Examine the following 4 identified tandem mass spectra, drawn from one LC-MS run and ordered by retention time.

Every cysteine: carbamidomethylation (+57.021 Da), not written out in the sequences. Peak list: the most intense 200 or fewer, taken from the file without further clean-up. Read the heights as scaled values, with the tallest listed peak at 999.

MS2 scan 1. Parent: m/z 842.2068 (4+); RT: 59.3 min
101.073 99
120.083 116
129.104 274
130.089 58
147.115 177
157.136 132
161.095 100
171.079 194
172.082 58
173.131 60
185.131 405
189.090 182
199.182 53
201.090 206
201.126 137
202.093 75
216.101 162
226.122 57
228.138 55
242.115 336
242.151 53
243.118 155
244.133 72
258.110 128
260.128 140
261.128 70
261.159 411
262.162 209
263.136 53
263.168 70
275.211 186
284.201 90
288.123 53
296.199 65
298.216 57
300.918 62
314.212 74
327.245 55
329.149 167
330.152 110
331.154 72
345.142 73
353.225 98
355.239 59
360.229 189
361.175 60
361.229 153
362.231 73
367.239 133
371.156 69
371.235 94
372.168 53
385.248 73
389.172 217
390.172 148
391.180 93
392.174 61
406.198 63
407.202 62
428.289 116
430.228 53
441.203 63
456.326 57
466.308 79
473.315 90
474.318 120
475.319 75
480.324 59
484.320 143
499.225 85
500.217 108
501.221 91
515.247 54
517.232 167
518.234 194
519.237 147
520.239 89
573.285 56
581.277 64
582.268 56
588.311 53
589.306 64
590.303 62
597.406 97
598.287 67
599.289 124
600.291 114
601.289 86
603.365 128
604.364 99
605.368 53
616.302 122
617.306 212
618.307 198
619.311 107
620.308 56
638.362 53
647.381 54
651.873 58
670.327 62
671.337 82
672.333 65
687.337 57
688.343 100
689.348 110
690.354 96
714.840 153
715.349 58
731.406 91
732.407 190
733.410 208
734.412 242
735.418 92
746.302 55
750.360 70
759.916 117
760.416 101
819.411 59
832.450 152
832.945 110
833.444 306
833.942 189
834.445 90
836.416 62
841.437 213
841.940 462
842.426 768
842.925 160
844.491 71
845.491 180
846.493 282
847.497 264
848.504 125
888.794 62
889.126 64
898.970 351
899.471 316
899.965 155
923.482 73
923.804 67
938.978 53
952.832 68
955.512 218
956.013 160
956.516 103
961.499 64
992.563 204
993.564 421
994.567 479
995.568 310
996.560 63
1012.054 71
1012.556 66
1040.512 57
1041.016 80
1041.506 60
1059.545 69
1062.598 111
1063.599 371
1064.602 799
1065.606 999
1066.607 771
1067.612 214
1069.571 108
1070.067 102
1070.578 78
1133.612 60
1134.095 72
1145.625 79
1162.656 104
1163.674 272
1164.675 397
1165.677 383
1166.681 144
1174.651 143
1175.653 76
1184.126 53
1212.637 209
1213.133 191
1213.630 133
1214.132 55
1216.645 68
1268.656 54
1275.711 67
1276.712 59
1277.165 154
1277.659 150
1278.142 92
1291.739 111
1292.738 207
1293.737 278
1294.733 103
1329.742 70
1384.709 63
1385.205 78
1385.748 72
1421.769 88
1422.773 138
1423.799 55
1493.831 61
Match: LAVSLLSQEGTQDLIMFTDKPTELSSAVDKK selected as M+1
Match confidence: almost certain, 98%
Runners-up: -
Ion assignments: 185.131 b2, 898.970 y16++, 899.471 y16++ isotope, 833.444 y15++, 129.104 y1-H2O, 734.412 y7, 955.512 y17++, 1212.637 y22++, 1213.133 y22++ isotope, 833.942 y15++ isotope, 275.211 y2, 147.115 y1, 956.013 y17++ isotope, 899.965 y16++ 2nd isotope, 1277.165 y23++, 1277.659 y23++ isotope, 1174.651 y11, 484.320 b5, 1213.630 y22++ 2nd isotope, 157.136 a2, 759.916 y14++, 120.083 imm. F, 1069.571 y19++, 956.516 y17++ 2nd isotope, 1070.067 y19++ isotope, 760.416 y14++ isotope, 101.073 imm. Q, 353.225 b4-H2O, 597.406 b6, 371.235 b4, 735.418 y7 isotope, 834.445 y15++ 2nd isotope, 284.201 b3, 466.308 b5-H2O, 1385.205 y25++ isotope, 1175.653 y11 isotope, 314.212 int. SLL, 1012.054 y18++, 1012.556 y18++ isotope, 296.199 int. SLL-H2O, 1384.709 y25++, 1133.612 y20++, 651.873 y12++, 130.089 y1-NH3, 456.326 a5, 1214.132 y22++ 3rd isotope, 1268.656 y23-NH3++, 647.381 y6, 1184.126 y21++, 288.123 int. EGT

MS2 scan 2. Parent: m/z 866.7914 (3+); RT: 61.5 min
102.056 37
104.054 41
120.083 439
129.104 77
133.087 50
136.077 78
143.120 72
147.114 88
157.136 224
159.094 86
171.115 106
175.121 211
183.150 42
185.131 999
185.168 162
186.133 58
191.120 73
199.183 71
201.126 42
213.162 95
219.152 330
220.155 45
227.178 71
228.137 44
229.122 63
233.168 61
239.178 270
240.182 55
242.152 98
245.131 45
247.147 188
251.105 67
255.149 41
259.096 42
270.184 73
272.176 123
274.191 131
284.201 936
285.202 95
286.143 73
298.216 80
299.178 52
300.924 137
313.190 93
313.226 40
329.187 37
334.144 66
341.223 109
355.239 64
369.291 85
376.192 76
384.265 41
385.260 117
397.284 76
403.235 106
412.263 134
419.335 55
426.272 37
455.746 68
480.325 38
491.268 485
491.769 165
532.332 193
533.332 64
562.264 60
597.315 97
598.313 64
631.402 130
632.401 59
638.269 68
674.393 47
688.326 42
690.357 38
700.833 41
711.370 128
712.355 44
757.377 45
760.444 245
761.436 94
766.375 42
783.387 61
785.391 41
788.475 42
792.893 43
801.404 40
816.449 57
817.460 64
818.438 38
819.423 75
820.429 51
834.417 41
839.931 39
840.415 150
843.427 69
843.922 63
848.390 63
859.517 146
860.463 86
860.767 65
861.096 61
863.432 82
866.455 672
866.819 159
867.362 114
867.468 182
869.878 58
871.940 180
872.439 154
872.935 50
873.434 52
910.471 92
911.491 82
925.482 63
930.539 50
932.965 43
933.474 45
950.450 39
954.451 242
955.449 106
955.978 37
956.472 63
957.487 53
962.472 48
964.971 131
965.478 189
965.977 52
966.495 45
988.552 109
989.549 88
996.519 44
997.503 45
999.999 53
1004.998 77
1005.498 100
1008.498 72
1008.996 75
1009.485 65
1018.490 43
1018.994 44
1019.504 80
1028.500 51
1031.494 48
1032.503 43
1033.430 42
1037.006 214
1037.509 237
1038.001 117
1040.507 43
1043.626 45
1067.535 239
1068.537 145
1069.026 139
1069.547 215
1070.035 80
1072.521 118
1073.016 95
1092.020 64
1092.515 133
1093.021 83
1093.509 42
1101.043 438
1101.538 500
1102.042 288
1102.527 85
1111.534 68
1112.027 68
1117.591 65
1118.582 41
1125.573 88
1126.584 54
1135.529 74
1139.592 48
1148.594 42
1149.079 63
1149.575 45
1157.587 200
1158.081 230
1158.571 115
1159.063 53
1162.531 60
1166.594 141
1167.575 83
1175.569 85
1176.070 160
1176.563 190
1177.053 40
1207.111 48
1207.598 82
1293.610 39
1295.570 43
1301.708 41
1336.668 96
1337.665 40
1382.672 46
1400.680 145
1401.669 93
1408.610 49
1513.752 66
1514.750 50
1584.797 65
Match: IAVLGAGSWGTALSM[+15.9949]VLNENGHEVR selected as M+1
Match confidence: almost certain, 99%
Runners-up: -
Ion assignments: 185.131 b2, 284.201 b3, 866.455 precursor+++, 1101.538 y21++ isotope, 1101.043 y21++, 1102.042 y21++ 2nd isotope, 954.451 y8, 1067.535 y9, 1037.509 y19++ isotope, 1158.081 y22++ isotope, 157.136 a2, 1037.006 y19++, 175.121 y1, 1157.587 y22++, 965.478 y17++ isotope, 871.940 y16++, 185.168 int. VL-CO, 872.439 y16++ isotope, 840.415 y7, 1400.680 y12, 1068.537 y9 isotope, 1166.594 y10, 1092.515 y21-NH3++, 274.191 y2, 964.971 y17++, 711.370 y6, 1072.521 y20++, 341.223 int. AVLG, 171.115 int. AV, 403.235 y3, 955.449 y8 isotope, 242.152 int. LGA, 597.315 y5, 1336.668 y12-CH4SO, 213.162 int. VL, 285.202 b3 isotope, 1073.016 y20++ isotope, 1125.573 y22-CH4SO++, 159.094 imm. W, 369.291 a4, 1093.021 y21-NH3++ isotope, 863.432 y16-NH3++, 397.284 b4, 1008.996 y18++ isotope, 270.184 int. VLG, 1008.498 y18++, 143.120 int. AV-CO, 843.427 y15++, 1513.752 y13, 860.767 precursor-NH3+++, 1584.797 y14, 1092.020 y21-H2O++, 229.122 int. EV, 956.472 y17-NH3++, 843.922 y15++ isotope, 1149.079 y22-NH3++, 861.096 precursor-NH3+++ isotope, 186.133 b2 isotope, 873.434 y16++ 3rd isotope, 965.977 y17++ 2nd isotope, 1028.500 y19-NH3++, 1514.750 y13 isotope, 872.935 y16++ 2nd isotope, 1207.111 y23++, 1382.672 y12-H2O, 1149.575 y22-NH3++ isotope, 757.377 y13++, 228.137 int. LN, 792.893 y14++, 201.126 int. LS, 1148.594 y10-H2O, 834.417 y15-H2O++, 104.054 imm. M, 700.833 y12++, 1337.665 y12-CH4SO isotope, 102.056 imm. E, 955.978 y17-H2O++

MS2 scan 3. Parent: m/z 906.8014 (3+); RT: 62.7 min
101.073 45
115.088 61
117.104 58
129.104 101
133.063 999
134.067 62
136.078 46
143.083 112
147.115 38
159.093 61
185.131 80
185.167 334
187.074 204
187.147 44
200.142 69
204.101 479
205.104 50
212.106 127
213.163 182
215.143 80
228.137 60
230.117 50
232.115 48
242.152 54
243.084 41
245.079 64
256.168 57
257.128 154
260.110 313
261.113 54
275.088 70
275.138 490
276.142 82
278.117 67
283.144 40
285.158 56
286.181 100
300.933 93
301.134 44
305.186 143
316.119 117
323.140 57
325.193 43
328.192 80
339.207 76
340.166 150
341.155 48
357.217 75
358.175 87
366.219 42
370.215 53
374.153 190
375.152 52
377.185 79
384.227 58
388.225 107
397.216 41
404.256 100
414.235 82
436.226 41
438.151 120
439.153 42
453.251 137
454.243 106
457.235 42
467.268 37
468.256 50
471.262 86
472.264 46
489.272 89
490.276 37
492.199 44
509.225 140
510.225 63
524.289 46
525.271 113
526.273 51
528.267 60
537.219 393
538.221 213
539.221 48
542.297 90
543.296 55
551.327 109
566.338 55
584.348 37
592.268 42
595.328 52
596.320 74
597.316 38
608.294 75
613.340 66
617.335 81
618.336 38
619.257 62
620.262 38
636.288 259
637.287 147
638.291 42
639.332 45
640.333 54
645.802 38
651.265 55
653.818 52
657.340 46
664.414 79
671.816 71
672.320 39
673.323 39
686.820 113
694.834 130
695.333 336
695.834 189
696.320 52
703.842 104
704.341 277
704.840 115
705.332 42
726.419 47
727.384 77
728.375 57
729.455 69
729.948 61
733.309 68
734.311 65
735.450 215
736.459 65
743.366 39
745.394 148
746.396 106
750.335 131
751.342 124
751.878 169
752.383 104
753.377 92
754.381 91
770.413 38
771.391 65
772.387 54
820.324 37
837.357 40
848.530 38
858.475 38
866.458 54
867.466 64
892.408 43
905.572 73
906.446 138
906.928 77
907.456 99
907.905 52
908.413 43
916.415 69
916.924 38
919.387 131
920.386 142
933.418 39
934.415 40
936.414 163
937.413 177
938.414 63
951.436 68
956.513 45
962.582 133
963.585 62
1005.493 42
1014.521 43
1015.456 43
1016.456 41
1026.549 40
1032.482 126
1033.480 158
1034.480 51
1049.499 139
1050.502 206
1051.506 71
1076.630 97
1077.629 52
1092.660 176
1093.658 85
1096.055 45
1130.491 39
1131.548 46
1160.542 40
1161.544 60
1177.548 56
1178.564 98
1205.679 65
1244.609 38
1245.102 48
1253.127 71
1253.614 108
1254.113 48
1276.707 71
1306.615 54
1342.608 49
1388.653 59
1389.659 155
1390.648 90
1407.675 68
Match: LVDEAYNYMKDVAENGGIALFVGTK selected as M+1
Match confidence: highly likely, 90%
Runners-up: -
Ion assignments: 185.167 a2, 735.450 y7, 213.163 b2, 305.186 y3, 962.582 y10, 551.327 y5, 129.104 y1-H2O, 404.256 y4, 1076.630 y11, 328.192 b3, 664.414 y6, 1253.127 y23++, 1276.707 y13, 671.816 b11++, 736.459 y7 isotope, 1205.679 y12, 963.585 y10 isotope, 1077.629 y11 isotope, 1342.608 b11, 1245.102 y23-NH3++ isotope, 136.078 imm. Y, 457.235 b4, 673.323 b6-H2O, 672.320 b11++ isotope, 848.530 y8, 1244.609 y23-NH3++, 147.115 y1

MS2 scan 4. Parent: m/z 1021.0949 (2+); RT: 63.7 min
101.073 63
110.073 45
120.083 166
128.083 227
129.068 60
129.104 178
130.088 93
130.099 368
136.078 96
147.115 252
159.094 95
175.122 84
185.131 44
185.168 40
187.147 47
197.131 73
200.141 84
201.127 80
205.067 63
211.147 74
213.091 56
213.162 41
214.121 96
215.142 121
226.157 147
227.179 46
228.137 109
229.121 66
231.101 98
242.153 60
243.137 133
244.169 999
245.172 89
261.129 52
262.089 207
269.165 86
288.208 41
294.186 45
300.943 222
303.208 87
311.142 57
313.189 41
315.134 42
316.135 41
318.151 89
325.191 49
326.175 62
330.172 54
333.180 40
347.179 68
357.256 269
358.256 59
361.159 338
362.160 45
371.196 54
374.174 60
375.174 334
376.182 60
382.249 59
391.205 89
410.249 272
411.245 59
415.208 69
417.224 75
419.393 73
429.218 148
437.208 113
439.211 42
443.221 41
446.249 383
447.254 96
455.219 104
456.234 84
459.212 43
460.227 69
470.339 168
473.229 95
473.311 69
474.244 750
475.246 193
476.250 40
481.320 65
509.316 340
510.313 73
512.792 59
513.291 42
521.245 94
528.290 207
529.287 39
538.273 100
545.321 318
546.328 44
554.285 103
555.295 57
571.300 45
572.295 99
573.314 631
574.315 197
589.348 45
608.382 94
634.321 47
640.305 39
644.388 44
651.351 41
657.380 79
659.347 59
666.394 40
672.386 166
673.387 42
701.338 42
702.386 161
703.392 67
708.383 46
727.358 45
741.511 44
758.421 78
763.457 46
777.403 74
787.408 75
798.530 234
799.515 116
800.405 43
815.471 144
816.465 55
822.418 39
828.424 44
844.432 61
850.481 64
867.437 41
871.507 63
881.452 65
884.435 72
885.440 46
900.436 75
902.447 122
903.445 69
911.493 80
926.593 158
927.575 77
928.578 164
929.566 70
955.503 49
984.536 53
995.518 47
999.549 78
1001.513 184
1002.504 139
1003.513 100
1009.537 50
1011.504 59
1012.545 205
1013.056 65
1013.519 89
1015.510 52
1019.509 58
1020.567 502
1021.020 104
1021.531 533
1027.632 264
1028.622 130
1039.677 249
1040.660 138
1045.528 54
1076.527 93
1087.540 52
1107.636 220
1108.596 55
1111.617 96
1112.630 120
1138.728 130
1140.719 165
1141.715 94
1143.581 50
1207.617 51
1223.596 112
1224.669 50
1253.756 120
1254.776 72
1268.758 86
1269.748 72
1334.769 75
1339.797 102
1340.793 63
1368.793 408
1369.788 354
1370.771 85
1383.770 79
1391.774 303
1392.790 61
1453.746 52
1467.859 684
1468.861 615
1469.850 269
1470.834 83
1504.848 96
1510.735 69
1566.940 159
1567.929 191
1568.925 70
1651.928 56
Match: VGGM[+15.9949]LVVDDVLQGGTILLPK selected as M+1
Match confidence: almost certain, 99%
Runners-up: -
Ion assignments: 244.169 y2, 474.244 b5, 1467.859 y14, 573.314 b6, 1468.861 y14 isotope, 1368.793 y13, 446.249 a5, 1369.788 y13 isotope, 509.316 b6-CH4SO, 361.159 b4, 375.174 int. GGM[+15.9949]L, 545.321 a6, 410.249 b5-CH4SO, 357.256 y3, 147.115 y1, 1039.677 y10, 798.530 y8, 262.089 int. GGM[+15.9949], 574.315 b6 isotope, 475.246 b5 isotope, 1001.513 b10, 129.104 a2, 470.339 y4, 672.386 b7, 1566.940 y15, 226.157 y2-H2O, 1138.728 y11, 902.447 b9, 1253.756 y12, 214.121 b3, 447.254 a5 isotope, 608.382 b7-CH4SO, 130.088 y1-NH3, 245.172 y2 isotope, 318.151 int. GM[+15.9949]L, 456.234 b5-H2O, 417.224 int. GM[+15.9949]LV, 787.408 b8, 884.435 b9-H2O, 903.445 b9 isotope, 101.073 imm. Q, 358.256 y3 isotope, 885.440 b9-H2O isotope, 362.160 b4 isotope, 644.388 a7, 546.328 a6 isotope, 673.387 b7 isotope, 443.221 int. DDVL, 476.250 b5 2nd isotope

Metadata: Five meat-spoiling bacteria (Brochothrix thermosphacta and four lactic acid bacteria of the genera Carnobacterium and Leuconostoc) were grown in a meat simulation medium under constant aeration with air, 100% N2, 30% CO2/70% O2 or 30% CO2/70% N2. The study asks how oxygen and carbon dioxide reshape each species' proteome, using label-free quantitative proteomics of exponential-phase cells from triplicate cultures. Experimental condition: material: bacterial cells; medium: meat simulation medium; time: exponential growth phase. Proteolysis was carried out with trypsin. Precursors were fragmented using HCD; instrument: Q Exactive HF-X.